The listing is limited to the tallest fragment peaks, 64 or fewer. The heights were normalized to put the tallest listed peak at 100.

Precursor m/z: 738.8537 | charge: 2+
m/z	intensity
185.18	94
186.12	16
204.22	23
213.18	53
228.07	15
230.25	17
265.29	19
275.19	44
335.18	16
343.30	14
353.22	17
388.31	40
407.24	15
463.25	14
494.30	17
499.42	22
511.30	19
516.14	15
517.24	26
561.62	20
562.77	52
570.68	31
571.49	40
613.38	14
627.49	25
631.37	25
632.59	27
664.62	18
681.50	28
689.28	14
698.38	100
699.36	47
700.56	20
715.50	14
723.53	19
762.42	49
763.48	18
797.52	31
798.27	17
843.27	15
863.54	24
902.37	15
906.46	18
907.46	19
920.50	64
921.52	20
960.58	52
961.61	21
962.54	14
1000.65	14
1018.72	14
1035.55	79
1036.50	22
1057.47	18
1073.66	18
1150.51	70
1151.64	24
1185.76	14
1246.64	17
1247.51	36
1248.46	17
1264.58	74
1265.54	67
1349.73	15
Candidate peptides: {"VLNDDGTMNELAGK": "99%"}
Mods: none
Precursor error: +0.2 ppm
Share of listed intensity explained: 61%
Bonds covered: 12 of 13
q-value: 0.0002
Explained peaks: 185.18 is a2, 204.22 is y2, 213.18 is b2, 275.19 is y3, 388.31 is y4, 517.24 is y5, 613.38 is y6-H2O, 631.37 is y6, 689.28 is y13²⁺, 698.38 is b7-NH3, 699.36 is b7-NH3 isotope, 715.50 is b7, 762.42 is y7, 763.48 is y7 isotope, 863.54 is y8, 920.50 is y9, 921.52 is y9 isotope, 960.58 is b9, 961.61 is b9 isotope, 1035.55 is y10, 1036.50 is y10 isotope, 1150.51 is y11, 1151.64 is y11 isotope, 1247.51 is y12-NH3, 1248.46 is y12-NH3 isotope, 1264.58 is y12, 1265.54 is y12 isotope

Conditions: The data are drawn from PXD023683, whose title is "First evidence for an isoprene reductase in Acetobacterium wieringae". Sample details: organism: enrichment culture (Acetobacterium wieringae and Comamonas sp.); material: cells; medium: H2/bicarbonate minimal medium; treatment: no isoprene; time: 10 days. Protein digestion was performed with trypsin. The mass spectrometer used was Orbitrap Fusion Lumos, with HCD as the fragmentation method. Low-resolution MS/MS; allow 0.5 m/z on fragment masses.